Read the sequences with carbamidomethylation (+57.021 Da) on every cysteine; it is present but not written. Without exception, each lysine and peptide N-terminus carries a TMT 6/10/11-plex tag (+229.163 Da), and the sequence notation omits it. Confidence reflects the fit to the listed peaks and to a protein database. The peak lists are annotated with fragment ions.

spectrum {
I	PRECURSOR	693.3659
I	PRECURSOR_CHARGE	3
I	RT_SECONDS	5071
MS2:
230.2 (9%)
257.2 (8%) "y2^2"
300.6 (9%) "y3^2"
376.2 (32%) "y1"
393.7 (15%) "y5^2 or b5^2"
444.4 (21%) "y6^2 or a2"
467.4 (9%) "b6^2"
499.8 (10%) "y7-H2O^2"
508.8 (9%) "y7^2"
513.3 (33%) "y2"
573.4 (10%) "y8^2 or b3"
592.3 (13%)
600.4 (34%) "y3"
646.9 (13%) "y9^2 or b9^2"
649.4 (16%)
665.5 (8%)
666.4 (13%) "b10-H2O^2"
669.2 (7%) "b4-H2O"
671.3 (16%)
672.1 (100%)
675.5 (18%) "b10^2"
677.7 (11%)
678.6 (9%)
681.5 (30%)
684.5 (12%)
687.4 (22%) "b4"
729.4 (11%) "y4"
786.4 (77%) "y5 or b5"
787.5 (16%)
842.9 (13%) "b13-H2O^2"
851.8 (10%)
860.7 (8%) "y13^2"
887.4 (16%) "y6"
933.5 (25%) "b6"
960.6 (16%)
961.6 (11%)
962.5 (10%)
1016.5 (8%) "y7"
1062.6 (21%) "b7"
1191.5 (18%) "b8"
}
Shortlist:
1) ELTNVFEETGESHK [high]
Mods: only the fixed ones
Elemental formula: C85[13C]8H146N20[15N]2O31
Theoretical neutral mass: 2077.0733 Da
Error: +1.2 ppm
Order not fixed by the main ion series: L2-N4, V5-F6, T9-G10

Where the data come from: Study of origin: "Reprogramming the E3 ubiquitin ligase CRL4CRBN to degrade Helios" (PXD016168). The origin of the sample is Homo sapiens. Recorded for this sample: run type: fraction series; strain: Jurkat; material: cells; health: T-cell acute lymphoblastic leukemia cell line; time: 4 hours; tmt channels: vehicle (DMSO) x3, ALV1 1 µM, ALV2 1 µM; fraction: 5. The digestion used trypsin. Fragmentation was carried out by CID, with Orbitrap Fusion Lumos as the instrument. Low-resolution MS/MS; allow 0.5 m/z on fragment masses.